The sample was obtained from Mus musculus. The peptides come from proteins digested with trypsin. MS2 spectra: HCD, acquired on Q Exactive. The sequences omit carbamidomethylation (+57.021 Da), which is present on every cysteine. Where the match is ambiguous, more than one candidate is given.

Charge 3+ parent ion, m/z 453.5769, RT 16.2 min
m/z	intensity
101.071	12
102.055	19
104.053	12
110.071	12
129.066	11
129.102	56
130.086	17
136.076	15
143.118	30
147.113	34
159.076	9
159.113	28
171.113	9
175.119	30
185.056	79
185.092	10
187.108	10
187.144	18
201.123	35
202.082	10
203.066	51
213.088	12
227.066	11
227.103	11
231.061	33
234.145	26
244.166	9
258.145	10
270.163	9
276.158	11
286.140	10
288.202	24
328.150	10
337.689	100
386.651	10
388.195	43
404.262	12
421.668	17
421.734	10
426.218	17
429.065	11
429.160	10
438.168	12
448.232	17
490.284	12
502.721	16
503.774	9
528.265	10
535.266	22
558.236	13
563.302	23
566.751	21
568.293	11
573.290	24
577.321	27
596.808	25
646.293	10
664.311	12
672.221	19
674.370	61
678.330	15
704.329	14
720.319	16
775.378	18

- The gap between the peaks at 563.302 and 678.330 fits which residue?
  Measured gap 115.028 versus residue mass 115.027: a match to aspartate (D).

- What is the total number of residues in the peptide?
  12 amino acid residues.

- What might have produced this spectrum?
  KKPETPDSLESK (high)

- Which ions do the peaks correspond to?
  102.06: immonium E, 129.10: b2(2+), 130.09: y1-NH3, 147.11: y1, 234.15: y2, 388.20: y7(2+), 563.30: y5, 678.33: y6, 775.38: y7

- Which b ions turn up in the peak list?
  b2.

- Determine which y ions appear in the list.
  y1, y2, y5, y6 and y7.

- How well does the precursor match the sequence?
  With a calculated m/z of 453.5769, the error comes to 0.0 ppm.

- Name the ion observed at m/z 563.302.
  The ion at m/z 563.302 is y5, corresponding to the last 5 residues (SLESK), charge 1+.